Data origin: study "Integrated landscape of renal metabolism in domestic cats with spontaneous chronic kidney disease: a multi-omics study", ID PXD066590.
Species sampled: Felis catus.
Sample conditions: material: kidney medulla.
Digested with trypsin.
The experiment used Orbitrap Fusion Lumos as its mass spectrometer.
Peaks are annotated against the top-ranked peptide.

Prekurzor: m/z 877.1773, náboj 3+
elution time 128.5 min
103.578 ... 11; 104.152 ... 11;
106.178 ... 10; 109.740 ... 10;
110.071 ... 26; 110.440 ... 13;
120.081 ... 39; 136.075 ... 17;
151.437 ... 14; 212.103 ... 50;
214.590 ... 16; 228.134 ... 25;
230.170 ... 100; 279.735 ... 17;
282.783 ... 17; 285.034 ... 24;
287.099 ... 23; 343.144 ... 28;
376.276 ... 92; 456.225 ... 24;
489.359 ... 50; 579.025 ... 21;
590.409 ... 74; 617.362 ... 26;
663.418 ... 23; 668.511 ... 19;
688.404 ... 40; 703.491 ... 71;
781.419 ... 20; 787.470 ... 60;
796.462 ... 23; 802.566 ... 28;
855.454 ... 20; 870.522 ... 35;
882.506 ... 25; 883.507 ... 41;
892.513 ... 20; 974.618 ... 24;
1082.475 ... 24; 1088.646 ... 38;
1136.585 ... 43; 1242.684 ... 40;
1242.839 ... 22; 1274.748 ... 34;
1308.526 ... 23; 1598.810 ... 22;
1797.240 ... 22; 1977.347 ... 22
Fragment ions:
228.134: b3
230.170: intact tag
287.099: NGD internal
343.144: PNM internal
376.276: y1
456.225: PNMI internal
489.359: y2
590.409: y3
617.362: GMAK[TMT6plex] internal
703.491: y4
787.470: b6
802.566: y5
974.618: y7
1088.646: y8
1242.684: b10
1274.748: y10
Top hit: VAGMAK[TMT6plex]PNMIISVNGDVITIK[TMT6plex] - confident
PTMs: a TMT 6/10/11-plex tag on K6 and a TMT 6/10/11-plex tag on K21
Elemental formula: C111[13C]8H207N27[15N]2O32S2
Error: -0.4 ppm
Explained intensity: 50%
Bond coverage: 11 of 20
Source protein: Cytosolic fatty-acid binding proteins domain-containing protein (FABP4, A0ABI7W7X0)
Location: 33-53
Neutral mass: 2628.510 Da
Order not fixed by the main ion series: V1-G3, M4-K6, P7-I10, S12-V13, G15-D16